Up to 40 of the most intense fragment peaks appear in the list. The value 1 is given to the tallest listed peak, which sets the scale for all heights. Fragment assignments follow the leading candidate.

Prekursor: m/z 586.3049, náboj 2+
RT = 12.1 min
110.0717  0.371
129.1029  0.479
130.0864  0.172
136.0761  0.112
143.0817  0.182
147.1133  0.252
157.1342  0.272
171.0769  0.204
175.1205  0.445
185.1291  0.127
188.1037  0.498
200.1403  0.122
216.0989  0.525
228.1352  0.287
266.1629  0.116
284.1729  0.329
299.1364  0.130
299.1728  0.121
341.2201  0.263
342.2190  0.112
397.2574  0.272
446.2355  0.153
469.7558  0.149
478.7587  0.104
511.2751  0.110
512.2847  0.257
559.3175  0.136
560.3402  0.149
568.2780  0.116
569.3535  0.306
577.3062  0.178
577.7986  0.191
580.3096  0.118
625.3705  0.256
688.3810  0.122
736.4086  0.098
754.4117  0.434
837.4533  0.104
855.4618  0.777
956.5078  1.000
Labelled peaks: 147.11 = y1; 284.17 = y2; 397.26 = y3; 512.28 = y4; 625.37 = y5; 754.41 = y6; 855.46 = y7; 956.51 = y8; 478.76 = y8²⁺; 216.10 = b2; 129.10 = y1-H2O; 130.09 = y1-NH3; 266.16 = y2-H2O; 736.41 = y6-H2O; 837.45 = y7-H2O; 469.76 = y8-H2O²⁺; 299.14 = b3-H2O; 188.10 = a2; 110.07 = imm. H
Interpretation: NTTTEIDLHK
Estimated probability: 0.99
Modifications: none
Calculated mass: 1170.5881 Da
Mass error: +6.1 ppm
Matched intensity: 62%
Species: Nitratidesulfovibrio vulgaris

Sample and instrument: Species listed for the study: Nitratidesulfovibrio vulgaris str. Hildenborough and Methanococcus maripaludis S2. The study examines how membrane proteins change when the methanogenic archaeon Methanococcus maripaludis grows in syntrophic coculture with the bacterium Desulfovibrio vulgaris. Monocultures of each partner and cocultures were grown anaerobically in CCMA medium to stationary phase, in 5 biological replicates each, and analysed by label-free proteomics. Experimental condition: material: whole cells; medium: CCMA medium, anaerobic, 37 °C; time: stationary phase. Digestion enzyme: trypsin. The fragmentation method was HCD, and the measurements were made on Orbitrap Exploris 480.